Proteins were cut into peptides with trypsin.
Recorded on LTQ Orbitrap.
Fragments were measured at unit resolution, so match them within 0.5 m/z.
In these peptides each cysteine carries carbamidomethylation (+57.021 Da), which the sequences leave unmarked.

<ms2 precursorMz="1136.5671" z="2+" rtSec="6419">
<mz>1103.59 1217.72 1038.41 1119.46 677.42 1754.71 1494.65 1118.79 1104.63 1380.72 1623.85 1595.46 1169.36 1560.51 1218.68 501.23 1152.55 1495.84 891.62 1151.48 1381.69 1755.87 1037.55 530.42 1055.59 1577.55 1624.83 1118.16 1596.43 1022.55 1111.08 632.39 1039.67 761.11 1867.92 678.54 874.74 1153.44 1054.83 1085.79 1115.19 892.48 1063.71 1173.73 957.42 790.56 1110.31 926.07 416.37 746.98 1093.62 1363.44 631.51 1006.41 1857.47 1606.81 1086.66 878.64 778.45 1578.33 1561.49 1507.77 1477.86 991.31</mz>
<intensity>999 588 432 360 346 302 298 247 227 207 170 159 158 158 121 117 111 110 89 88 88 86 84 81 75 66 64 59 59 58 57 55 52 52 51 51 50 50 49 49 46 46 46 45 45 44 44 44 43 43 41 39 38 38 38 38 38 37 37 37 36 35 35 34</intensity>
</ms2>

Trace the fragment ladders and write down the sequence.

Precursor (2+) at m/z 1136.5671: neutral mass 2271.120 Da.

y ions: C-terminus first, starting mass water plus a proton (19.018):
y 416.37: +397.35 = an unresolved gap
y 530.42: +114.05 = N
y 677.42: +147.00 = F
y 790.56: +113.14 = L/I
y 891.62: +101.06 = T
y 1006.41: +114.79 = D
y 1103.59: +97.18 = P
y 1217.72: +114.13 = N
y 1380.72: +163.00 = Y
y 1494.65: +113.93 = N
y 1623.85: +129.20 = E
y 1754.71: +130.86 = M
y 1867.92: +113.21 = L/I
Remainder from the last y ion to MH+: 404.21 = an unresolved gap

The b series is read from the N-terminus and starts from a proton (1.007):
b 778.45: +777.44 = an unresolved gap
b 1055.59: +277.14 = a gap that may be N + Y (this step gives no order)
b 1169.36: +113.77 = N

Combined: <404.21>LMENYNPDTLFN<397.35>. These steps give only the mass of each gap. L = Leu or Ile.

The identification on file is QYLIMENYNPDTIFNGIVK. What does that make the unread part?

404.21: QYL, 404.206 by calculation
397.35: GIVK, 397.269 by calculation
The whole peptide comes to 2271.125 Da, against 2271.120 measured.

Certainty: 99%
Ion assignments: y4 = 416.37, y5 = 530.42, y6 = 677.42, y7 = 790.56, y8 = 891.62, y9 = 1006.41, y10 = 1103.59, y11 = 1217.72, y12 = 1380.72, y13 = 1494.65, y14 = 1623.85, y15 = 1754.71, y16 = 1867.92, y17++ = 991.31, b6 = 778.45, b8 = 1055.59, b9 = 1169.36, y10-H2O = 1085.79, y13-NH3 = 1477.86, y14-NH3 = 1606.81, b4-NH3 = 501.23, b5-H2O = 631.51, b5-NH3 = 632.39, b8-H2O = 1037.55, b8-NH3 = 1038.41, b9-H2O = 1151.48, b9-NH3 = 1152.55, y6 M+1 = 678.54, y10 M+1 = 1104.63, b9-NH3 M+1 = 1153.44, y11 M+1 = 1218.68, y13 M+1 = 1495.84, y14 M+1 = 1624.83, y15 M+1 = 1755.87